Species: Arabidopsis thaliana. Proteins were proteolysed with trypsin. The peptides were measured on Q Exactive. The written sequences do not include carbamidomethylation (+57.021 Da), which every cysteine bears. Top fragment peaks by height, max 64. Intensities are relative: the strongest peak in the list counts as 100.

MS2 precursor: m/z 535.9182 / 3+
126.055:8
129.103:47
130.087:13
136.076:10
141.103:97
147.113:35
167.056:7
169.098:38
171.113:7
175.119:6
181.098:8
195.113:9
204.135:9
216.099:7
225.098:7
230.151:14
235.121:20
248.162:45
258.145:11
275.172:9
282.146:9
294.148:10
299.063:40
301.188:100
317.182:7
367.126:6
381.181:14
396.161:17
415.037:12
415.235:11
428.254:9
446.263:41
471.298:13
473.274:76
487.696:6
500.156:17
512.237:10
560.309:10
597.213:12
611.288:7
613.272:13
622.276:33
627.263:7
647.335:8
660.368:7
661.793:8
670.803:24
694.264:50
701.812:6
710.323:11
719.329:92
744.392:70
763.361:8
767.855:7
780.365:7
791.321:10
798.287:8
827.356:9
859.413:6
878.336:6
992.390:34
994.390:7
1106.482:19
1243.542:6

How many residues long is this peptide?
15 residues long.

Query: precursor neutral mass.
1604.733 Da, found by subtracting 1.00728 from the m/z and multiplying the difference by 3.

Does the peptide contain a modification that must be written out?
Negative.

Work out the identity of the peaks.
- y(1) +K, 147.113
- y(2) +T, 248.162
- y(4) +PT, 446.263
- y(5) +N, 560.309
- y(6) +S, 647.335
- y(7) +P, 744.392
- y(8) +D, 859.413
- y(10) +SC, 1106.482
- y(11) +H, 1243.542
- y(11)^2, 622.276
- y(12)^2 +P, 670.803
- y(13)^2 +P, 719.329
- y(14)^2 +P, 767.855
- y(14)^3, 512.237
- b(2) +AP, 169.098
- b(6)^2, 294.148
- y(1)-18, 129.103
- y(1)-17, 130.087
- y(2)-18, 230.151
- y(4)-18, 428.254
- y(11)-18^2, 613.272
- y(12)-18^2, 661.793
- y(13)-18^2, 710.323
- a(2), 141.103
- int(PP), 195.113
- int(HS), 225.098
- int(PH), 235.121
- int(HSCD), 500.156
- int(PHSCD), 597.213
- int(PPHSCD), 694.264

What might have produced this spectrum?
1) APPPHSCDPSNPTTK	99%